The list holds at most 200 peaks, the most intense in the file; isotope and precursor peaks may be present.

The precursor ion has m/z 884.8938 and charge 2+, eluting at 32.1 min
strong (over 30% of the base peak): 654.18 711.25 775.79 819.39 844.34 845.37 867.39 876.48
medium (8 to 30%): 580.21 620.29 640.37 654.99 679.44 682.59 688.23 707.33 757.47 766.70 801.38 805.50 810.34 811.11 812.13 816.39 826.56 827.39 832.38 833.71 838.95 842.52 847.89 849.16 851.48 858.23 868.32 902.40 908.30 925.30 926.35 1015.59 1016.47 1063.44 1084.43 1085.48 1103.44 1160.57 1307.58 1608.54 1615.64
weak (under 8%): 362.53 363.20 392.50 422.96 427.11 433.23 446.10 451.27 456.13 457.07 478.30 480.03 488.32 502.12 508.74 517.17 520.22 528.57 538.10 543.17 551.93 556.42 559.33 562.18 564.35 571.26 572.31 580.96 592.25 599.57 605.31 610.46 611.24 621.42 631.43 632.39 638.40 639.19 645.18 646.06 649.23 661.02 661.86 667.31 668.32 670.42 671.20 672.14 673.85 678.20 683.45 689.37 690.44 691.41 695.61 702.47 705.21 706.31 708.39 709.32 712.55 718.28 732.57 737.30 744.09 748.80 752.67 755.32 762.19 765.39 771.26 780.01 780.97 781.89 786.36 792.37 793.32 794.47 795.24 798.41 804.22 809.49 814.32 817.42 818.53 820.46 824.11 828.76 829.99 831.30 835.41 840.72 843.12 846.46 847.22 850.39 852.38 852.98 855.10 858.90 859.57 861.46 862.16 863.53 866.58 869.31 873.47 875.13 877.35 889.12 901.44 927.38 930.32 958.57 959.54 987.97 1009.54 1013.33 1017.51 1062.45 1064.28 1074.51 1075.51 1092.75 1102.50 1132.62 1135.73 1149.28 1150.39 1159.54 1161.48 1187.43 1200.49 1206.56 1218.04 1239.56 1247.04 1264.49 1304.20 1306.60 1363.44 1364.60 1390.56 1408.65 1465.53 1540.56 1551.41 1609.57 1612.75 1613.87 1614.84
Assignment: (tmtpro)-GGSGGSHGGGSGFGGESGG - near certain, 99%
Elemental formula: C64[13C]7H106N22[15N]2O29 | Precursor error: -0.1 ppm | Share of listed intensity explained: 26% | Cleavages seen: 10 of 18 | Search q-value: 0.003 | Order not fixed by the main ion series: G1-G5, S17-G19
Peak annotations: {"478.30": "a3", "488.32": "b3-H2O", "580.21": "b12 2+", "620.29": "b5", "621.42": "b5 iso1", "649.23": "y8-H2O", "654.18": "b13 2+", "667.31": "y8", "707.33": "b6", "708.39": "b6 iso1", "711.25": "b15 2+", "775.79": "b16 2+", "793.32": "y10-H2O", "816.39": "a7", "844.34": "b7", "868.32": "y11", "869.31": "y11 iso1", "901.44": "b8", "925.30": "y12", "1015.59": "b10", "1016.47": "b10 iso1", "1062.45": "y13", "1084.43": "b11-H2O", "1102.50": "b11", "1159.54": "b12", "1306.60": "b13"}

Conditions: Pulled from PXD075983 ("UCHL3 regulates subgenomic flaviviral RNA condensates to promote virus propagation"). The sample material stems from Homo sapiens. The proteins were cleaved with trypsin. MS/MS on Q Exactive HF, fragmentation by CID. Expect fragment mass errors of up to 0.5 m/z.